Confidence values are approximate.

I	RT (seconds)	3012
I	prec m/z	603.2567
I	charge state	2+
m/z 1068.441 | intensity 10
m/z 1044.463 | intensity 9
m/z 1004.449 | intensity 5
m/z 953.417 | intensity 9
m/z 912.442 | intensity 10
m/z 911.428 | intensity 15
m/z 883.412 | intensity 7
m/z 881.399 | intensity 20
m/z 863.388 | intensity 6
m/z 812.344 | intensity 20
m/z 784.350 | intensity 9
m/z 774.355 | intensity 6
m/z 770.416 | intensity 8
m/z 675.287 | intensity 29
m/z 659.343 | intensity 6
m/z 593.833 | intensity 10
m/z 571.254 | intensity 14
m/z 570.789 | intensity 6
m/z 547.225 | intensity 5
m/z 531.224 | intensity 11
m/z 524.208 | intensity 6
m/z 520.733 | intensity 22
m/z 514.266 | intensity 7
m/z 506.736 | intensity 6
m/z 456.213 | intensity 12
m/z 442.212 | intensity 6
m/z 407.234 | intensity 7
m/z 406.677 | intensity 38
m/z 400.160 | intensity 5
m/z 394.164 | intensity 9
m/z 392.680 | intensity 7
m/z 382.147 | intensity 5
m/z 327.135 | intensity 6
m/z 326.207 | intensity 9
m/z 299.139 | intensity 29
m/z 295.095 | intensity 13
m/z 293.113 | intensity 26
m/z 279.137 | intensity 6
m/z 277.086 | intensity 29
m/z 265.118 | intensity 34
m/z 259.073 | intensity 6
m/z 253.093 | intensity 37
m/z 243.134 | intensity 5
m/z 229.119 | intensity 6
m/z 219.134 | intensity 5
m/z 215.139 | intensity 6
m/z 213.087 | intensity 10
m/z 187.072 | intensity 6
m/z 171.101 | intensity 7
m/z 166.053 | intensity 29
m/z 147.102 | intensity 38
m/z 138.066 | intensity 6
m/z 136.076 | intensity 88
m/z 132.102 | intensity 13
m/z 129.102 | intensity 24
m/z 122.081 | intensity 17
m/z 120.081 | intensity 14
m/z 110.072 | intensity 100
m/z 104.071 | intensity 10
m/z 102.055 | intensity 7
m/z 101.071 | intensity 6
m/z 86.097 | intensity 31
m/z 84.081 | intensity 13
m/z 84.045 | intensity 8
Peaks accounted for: 166.053 (y1 +M[Oxidation]); 295.095 (y2 +E); 394.164 (y3 +V); 531.224 (y4 +H); 953.417 (y7 +FFQ); 1068.441 (y8 +D); 253.093 (b2 +HD); 400.160 (b3 +F); 547.225 (b4 +F); 675.287 (b5 +Q); 812.344 (b6 +H); 406.677 (b6++); 456.213 (b7++ +V); 520.733 (b8++ +E); 277.086 (y2-H2O); 1004.449 (y8-CH4SO); 382.147 (b3-H2O); 784.350 (a6); 571.254 (precursor-CH4SO++); 229.119 (VE internal); 84.045 (imm E-H2O); 101.071 (imm Q); 102.055 (imm E); 110.072 (imm H); 120.081 (imm F)
Hits: {"HDFFQHVEM[Oxidation]": "99%"}
Modified residues: oxidation on M9 | Molecular formula: C54H72N14O16S | Calculated monoisotopic mass: 1204.4971 Da | Error: +1.4 ppm | Intensity explained: 46% | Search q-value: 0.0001 | From protein: Splicing factor 3B subunit 3 (SF3B3, Q15393) | Residues: 1138-1146 | Organism: Homo sapiens | Neutral mass: 1204.499 Da | Order taken from the database: none

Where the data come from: The sample material stems from Homo sapiens. The sample: strain: HMy2.C1R transfected with HLA-B*40:02; material: B lymphoblastoid cells; extract: HLA class I-bound peptides (W6/32 immunoaffinity, acid elution). The spectra come from peptides that were not subjected to protease digestion. Setup: Q Exactive, HCD.